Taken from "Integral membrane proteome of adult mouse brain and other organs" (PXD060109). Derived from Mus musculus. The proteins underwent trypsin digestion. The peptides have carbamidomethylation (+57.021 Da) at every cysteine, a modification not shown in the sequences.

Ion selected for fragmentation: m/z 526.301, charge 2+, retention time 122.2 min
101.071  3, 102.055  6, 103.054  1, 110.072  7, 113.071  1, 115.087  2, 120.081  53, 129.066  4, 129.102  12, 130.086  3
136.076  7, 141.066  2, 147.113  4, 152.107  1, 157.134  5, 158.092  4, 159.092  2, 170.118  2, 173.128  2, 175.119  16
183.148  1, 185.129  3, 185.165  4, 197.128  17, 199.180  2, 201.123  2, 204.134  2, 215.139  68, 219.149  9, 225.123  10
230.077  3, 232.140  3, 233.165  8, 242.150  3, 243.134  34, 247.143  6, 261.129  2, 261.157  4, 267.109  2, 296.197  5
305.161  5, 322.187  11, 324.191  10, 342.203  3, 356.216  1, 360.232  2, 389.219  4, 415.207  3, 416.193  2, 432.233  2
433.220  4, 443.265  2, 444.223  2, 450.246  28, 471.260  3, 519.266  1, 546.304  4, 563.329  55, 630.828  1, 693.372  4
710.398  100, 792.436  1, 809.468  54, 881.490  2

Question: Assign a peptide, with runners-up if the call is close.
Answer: ELVFLQFR 0.99

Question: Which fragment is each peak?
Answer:
Imm-Q: 101.071
a1: 102.055
Imm-F: 120.081
y1-NH3: 158.092
y1: 175.119
a2: 215.139
int VF-CO: 219.149
b2-H2O: 225.123
int LQ: 242.150
b2: 243.134
int VF: 247.143
y2-NH3: 305.161
y2: 322.187
b3-H2O: 324.191
b3: 342.203
int FLQ: 389.219
y3-H2O: 432.233
y3-NH3: 433.220
y3: 450.246
b4-H2O: 471.260
y4-NH3: 546.304
y4: 563.329
y5-NH3: 693.372
y5: 710.398
y6-NH3: 792.436
y6: 809.468

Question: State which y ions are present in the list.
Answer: y1, y2, y3, y4, y5 and y6.

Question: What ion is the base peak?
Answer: The peak at m/z 710.398 is assigned to y5, which represents the last 5 residues (FLQFR), charge 1+.

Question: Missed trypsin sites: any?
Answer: Zero missed sites.

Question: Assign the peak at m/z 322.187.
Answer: For m/z 322.187, the assignment is y2: the last 2 residues (FR), charge 1+.